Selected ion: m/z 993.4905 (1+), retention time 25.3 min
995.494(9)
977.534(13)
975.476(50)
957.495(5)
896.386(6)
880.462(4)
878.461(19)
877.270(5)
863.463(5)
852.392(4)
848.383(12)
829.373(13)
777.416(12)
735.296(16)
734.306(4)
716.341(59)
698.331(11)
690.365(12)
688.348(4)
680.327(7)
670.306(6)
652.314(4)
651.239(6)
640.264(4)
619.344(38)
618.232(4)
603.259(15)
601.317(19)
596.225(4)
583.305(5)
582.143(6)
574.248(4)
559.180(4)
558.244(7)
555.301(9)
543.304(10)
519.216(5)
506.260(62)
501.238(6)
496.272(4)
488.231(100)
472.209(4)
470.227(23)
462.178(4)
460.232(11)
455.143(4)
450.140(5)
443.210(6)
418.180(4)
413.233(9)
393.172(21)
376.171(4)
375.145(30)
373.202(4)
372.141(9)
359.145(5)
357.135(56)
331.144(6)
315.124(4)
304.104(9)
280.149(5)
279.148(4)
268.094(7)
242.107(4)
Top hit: DTSAILDMK - 0.99
Modified residues: none
Calculated monoisotopic mass: 992.4848 Da
Backbone bonds with an ion: 7 of 8
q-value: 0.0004
Species: Homo sapiens
Marked peaks:
b3 304.104
b4-H2O 357.135
int TSAI 373.202
b4 375.145
y3 393.172
int AILD 413.233
a5 460.232
b5-H2O 470.227
b5 488.231
y4 506.260
b6-H2O 583.305
b6 601.317
y5 619.344
a7 688.348
y6 690.365
b7-H2O 698.331
b7 716.341
y7 777.416
b8-H2O 829.373
y8 878.461
precursor-H2O 975.476

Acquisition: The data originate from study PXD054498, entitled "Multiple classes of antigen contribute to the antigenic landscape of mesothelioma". Biological source: Homo sapiens. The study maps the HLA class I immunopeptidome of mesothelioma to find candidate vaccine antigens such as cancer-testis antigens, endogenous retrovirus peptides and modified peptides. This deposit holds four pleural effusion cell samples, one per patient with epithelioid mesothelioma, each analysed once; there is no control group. Recorded for this sample: material: pleural effusion cells; clinical group: epithelioid malignant pleural mesothelioma; extract: HLA class I peptides (W6/32 immunoprecipitation). Proteolytic digestion was not part of the sample preparation. Analysis was carried out on Bruker Daltonics timsTOF series.